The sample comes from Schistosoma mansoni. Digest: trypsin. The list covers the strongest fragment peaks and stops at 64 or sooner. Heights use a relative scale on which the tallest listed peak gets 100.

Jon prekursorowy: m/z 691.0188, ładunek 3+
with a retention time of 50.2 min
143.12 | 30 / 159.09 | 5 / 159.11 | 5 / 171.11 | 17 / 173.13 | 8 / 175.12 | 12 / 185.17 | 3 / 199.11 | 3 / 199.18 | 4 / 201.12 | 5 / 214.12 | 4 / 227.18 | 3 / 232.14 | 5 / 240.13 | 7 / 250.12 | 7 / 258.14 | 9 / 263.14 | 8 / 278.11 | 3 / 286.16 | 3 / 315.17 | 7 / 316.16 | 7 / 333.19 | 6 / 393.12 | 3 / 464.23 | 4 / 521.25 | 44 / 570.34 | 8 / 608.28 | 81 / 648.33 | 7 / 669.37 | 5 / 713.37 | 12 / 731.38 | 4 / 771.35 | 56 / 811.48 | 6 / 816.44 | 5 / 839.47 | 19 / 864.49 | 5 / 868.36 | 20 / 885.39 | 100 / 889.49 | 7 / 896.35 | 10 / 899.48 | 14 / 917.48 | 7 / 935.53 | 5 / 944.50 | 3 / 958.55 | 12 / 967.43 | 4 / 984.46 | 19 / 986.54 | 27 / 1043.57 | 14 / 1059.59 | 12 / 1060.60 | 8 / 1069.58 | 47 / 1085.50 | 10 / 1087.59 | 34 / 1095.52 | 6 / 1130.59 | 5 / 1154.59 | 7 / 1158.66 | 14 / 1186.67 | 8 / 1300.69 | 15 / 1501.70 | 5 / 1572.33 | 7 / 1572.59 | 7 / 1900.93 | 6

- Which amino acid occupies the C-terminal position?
  R, that is, arginine.

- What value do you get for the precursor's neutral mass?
  Neutral mass = 3 × (m/z − 1.00728) = 2070.035 Da.

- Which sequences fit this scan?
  {"GLSVGRPTAFTVNYSGMTGR": "99%"}

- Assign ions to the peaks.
  171.11 b2 | 173.13 internal LS-CO | 175.12 y1 | 199.11 internal PT | 201.12 internal LS | 214.12 internal VN | 232.14 y2 | 240.13 b3-H2O | 250.12 internal NY-CO | 258.14 b3 | 278.11 internal NY | 315.17 internal TVN | 316.16 y3-NH3 | 333.19 y3 | 464.23 y4 | 521.25 y5 | 570.34 b6 | 608.28 y6 | 771.35 y7 | 811.48 a9 | 839.47 b9 | 868.36 y8-NH3 | 885.39 y8 | 958.55 a10 | 967.43 y9-NH3 | 984.46 y9 | 986.54 b10 | 1059.59 a11 | 1069.58 b11-H2O | 1085.50 y10 | 1087.59 b11 | 1158.66 a12 | 1186.67 b12 | 1300.69 b13 | 1900.93 y18

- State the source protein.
  Filamin (A0A5K4E8T7), residues 2322 to 2341 (other genes whose proteins hold it: 3).